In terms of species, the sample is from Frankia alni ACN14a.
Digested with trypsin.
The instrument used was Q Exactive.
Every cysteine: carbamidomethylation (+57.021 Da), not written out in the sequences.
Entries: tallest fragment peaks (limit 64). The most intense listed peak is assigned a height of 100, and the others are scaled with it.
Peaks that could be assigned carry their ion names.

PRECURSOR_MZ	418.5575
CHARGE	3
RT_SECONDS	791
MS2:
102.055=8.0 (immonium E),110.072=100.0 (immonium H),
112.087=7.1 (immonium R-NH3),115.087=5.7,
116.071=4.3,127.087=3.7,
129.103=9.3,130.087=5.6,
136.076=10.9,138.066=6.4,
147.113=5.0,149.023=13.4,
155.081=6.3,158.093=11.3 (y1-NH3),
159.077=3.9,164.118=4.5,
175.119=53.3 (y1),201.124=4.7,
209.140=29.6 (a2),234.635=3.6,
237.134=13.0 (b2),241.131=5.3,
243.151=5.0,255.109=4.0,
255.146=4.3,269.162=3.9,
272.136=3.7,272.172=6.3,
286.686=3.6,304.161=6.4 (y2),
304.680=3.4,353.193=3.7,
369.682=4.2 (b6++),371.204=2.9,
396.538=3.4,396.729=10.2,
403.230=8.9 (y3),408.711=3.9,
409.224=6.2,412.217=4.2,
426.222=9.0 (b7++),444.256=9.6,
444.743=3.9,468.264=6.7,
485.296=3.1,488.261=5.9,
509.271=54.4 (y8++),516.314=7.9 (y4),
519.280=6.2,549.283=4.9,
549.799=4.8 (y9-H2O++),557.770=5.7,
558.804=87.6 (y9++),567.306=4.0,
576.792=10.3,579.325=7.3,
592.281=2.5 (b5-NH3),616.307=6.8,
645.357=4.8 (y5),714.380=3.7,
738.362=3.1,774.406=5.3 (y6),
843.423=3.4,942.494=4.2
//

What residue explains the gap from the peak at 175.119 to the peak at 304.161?
The match is glutamate (E): gap 129.042, residue mass 129.043.

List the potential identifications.
HVSREELVER
Confidence in the match: 99%
Not ruled out: -

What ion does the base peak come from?
For m/z 110.072, the assignment is immonium H: the immonium ion of histidine.

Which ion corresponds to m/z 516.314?
m/z 516.314 corresponds to y4, i.e. the last 4 residues (LVER), charge 1+.

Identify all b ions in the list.
b2, b6 and b7.